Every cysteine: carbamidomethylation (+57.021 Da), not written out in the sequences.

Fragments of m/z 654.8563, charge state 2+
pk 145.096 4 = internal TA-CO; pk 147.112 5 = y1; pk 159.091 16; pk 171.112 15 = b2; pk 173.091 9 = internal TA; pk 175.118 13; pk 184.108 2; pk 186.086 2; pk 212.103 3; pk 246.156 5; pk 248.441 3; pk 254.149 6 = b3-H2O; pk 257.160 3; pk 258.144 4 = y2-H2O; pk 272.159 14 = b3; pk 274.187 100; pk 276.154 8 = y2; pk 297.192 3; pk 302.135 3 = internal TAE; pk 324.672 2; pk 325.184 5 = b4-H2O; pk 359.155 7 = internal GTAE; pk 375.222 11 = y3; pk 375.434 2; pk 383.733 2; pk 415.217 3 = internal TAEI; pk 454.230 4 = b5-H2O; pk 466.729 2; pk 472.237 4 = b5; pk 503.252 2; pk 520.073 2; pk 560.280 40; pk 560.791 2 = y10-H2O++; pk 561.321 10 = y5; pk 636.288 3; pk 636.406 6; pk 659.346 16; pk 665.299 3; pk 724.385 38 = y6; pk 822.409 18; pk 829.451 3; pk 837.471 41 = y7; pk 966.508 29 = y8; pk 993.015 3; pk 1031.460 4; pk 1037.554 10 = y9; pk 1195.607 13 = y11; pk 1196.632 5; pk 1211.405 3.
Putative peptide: IGTAEIYSVVEK (0.99)
Precursor mass error: +0.6 ppm
Explained intensity: 48%
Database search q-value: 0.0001
Protein match: Acetoacetyl-CoA synthetase (sur-5, Q21166)
Protein positions: 582-593
Organism: Caenorhabditis elegans
Precursor neutral mass: 1307.698 Da
Residues whose order the peaks leave open: S8-V9

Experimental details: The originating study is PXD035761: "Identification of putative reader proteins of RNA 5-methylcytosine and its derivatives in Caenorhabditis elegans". Sample origin: Caenorhabditis elegans. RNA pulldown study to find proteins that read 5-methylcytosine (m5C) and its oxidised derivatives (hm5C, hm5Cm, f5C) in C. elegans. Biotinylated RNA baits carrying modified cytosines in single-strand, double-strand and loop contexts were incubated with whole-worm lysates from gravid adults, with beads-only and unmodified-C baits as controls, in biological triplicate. Recorded for this sample: material: whole worm lysate, RNA bait pulldown; time: gravid adult; medium: NGM plates with E. coli HB101. Digest: trypsin. Data acquired on Q Exactive. The software merged each recognised isotope cluster into one peak at charge 1.